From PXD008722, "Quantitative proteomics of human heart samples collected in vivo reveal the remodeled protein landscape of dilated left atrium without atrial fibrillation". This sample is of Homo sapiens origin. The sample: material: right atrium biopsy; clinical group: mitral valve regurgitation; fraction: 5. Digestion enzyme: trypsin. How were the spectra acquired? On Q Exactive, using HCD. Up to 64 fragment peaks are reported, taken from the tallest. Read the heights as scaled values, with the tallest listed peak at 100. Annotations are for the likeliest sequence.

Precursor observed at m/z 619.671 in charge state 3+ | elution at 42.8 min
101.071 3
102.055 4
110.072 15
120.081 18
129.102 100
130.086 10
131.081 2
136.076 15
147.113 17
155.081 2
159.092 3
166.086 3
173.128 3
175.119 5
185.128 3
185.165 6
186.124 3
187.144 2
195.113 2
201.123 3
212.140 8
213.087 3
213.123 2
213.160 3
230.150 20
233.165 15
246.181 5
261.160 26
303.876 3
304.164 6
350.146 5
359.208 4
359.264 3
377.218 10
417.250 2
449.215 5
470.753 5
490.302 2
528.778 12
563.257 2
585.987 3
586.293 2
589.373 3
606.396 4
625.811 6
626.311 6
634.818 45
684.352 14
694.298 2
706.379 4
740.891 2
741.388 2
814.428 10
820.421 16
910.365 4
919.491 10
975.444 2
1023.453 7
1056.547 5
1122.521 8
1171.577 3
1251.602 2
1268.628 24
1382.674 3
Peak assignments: y1 147.113 | y2 246.181 | y3 359.264 | y6 706.379 | y7 820.421 | y8 919.491 | y9 1056.547 | y9^2 528.778 | y10 1171.577 | y10^2 586.293 | y11 1268.628 | y11^2 634.818 | y12^2 684.352 | y13^2 740.891 | y14^2 814.428 | y15^3 585.987 | b2 230.150 | b3 377.218 | b4 490.302 | b5 589.373 | y1-18 129.102 | y1-17 130.086 | y11-17 1251.602 | y11-18^2 625.811 | y11-17^2 626.311 | b2-18 212.140 | b2-17 213.123 | b3-18 359.208 | int. LV-28 185.165 | int. PD 213.087 | int. LV 213.160 | int. FL-28 233.165 | int. FL 261.160 | int. PDH 350.146 | int. VPDH 449.215 | int. PDHVN 563.257 | int. PDHVNM 694.298 | imm(E) 102.055 | imm(H) 110.072 | imm(F) 120.081 | y13^2 iso1 741.388
Best candidate: TKFLVPDHVNMSELVK
Probability correct: 99%
Mods: none
Elemental formula: C84H137N21O24S
Monoisotopic mass: 1855.9866 Da
Intensity explained: 83%
Bond coverage: 13 of 15
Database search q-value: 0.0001
From protein: Microtubule-associated protein 1 light chain 3 alpha (MAP1LC3A, Q9H492)
Protein's organism: Homo sapiens
Measured neutral mass: 1855.991 Da
Order not fixed by the main ion series: M11-E13